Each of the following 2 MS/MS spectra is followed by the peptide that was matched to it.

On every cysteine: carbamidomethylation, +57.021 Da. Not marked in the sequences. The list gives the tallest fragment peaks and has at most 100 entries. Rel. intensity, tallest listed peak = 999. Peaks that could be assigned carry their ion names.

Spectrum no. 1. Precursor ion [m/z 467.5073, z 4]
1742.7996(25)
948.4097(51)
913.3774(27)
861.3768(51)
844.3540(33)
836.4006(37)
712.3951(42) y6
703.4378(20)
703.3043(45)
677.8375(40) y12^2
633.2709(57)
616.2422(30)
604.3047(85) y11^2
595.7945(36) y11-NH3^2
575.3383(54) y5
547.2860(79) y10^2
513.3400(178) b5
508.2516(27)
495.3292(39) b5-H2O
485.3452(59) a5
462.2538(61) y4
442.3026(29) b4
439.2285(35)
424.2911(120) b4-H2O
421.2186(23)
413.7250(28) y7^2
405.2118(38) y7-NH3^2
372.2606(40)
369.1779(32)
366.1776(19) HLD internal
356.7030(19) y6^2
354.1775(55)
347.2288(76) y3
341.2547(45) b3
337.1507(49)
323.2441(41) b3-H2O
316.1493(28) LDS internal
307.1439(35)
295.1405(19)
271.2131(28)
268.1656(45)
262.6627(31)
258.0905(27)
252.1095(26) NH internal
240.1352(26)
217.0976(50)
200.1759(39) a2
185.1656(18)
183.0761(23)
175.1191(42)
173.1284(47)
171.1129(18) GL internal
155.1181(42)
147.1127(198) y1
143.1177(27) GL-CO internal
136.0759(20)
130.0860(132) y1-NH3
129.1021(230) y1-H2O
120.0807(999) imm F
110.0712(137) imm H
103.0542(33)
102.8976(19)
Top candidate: KVITAFND(-18.01)GLNHLDSLK
Estimated probability: 0.85
Formula: C84H135N23O25 | Calculated mass: 1865.9999 Da | Bonds covered: 11 of 16

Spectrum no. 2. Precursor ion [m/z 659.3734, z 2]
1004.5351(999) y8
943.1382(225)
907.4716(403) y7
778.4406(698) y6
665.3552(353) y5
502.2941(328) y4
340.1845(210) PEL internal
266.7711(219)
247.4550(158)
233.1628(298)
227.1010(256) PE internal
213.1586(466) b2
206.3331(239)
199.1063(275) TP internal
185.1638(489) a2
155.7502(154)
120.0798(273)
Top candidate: VLTPELYAE(+14.02)LR
Estimated probability: 0.85
Formula: C61H100N14O18 | Calculated mass: 1316.7340 Da | Bonds covered: 6 of 10

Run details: The proteins were cleaved with trypsin. Instrument: Q Exactive (fragmentation by HCD).